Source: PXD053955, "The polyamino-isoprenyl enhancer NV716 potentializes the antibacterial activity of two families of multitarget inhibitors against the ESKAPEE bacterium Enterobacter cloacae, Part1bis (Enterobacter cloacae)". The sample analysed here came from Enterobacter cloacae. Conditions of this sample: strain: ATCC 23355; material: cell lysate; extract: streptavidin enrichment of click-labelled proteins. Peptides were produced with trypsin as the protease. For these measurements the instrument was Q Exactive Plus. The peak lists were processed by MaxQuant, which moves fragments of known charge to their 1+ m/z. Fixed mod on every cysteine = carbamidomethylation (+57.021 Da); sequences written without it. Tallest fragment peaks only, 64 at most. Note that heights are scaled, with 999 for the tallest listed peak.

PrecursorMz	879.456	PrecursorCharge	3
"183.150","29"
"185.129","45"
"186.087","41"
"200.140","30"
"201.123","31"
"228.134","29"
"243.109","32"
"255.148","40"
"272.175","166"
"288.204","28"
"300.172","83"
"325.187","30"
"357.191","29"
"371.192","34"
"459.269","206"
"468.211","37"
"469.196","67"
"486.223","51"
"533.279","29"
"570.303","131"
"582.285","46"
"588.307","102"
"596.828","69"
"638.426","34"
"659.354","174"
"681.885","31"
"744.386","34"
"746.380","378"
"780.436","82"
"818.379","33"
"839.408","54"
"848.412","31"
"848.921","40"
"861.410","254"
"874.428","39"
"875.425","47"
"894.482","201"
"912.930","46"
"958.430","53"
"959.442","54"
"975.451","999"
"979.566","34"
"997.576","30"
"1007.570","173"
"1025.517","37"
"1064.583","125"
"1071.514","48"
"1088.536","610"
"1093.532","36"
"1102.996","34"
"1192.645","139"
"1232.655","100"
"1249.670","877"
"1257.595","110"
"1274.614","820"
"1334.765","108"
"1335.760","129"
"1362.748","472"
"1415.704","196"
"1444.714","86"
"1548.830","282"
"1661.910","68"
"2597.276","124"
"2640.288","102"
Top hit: AINDRPLNLGQGIWLNDSAEGNLR (secure)
PTMs: none
Monoisotopic mass: 2635.3467 Da
Explained intensity: 86%
Backbone bonds with an ion: 17 of 23
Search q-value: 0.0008
Measured neutral mass: 2635.346 Da
Assignments:
185.129	b2
186.087	int(GQ)
200.140	int(IN-CO)
228.134	int(IN)
243.109	int(GQG)
272.175	int(IW-CO)
288.204	y2
300.172	int(IW)
325.187	int(PLN)
357.191	int(GIW)
459.269	y4
570.303	b5
588.307	y5
596.828	b11++
659.354	y6
681.885	b13++
746.380	y7
780.436	b7
861.410	y8
894.482	b8
958.430	y9-NH3
959.442	y9-NH3 13C
975.451	y9
979.566	a9
1007.570	b9
1025.517	y19-NH3++
1064.583	b10
1071.514	y10-NH3
1088.536	y10
1192.645	b11
1232.655	b12-NH3
1249.670	b12
1257.595	y11-NH3
1274.614	y11
1334.765	a13
1335.760	a13 13C
1362.748	b13
1444.714	y13
1548.830	b14
1661.910	b15